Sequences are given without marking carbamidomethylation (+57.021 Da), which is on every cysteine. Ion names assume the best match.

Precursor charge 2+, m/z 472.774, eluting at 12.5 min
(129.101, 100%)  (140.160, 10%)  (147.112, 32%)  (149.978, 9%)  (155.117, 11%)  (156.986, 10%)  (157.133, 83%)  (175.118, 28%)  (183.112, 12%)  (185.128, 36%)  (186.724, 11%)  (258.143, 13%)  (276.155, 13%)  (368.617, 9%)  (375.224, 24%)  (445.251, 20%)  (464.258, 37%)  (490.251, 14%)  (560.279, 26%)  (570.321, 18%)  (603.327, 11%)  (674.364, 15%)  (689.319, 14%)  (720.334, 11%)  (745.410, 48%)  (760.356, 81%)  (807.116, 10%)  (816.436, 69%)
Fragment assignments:
147.112 y1
276.155 y2
375.224 y3
490.251 y4
603.327 y5
674.364 y6
745.410 y7
816.436 y8
570.321 b6
129.101 y1-H2O
258.143 y2-H2O
183.112 b2-NH3
464.258 prec-NH3²⁺
Possible identities: {"KAAALDVEK": "99%"}
Formula: C41H73N11O14; Bond coverage: 8 of 8; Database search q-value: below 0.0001; Residues whose order the peaks leave open: none

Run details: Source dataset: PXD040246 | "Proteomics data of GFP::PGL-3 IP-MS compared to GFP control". The sample was taken from Caenorhabditis elegans. Sample details: material: embryos; treatment: heat stress (26 °C); extract: GFP-Trap immunoprecipitation. Enzyme: trypsin. Acquisition: HCD on Orbitrap Exploris 480.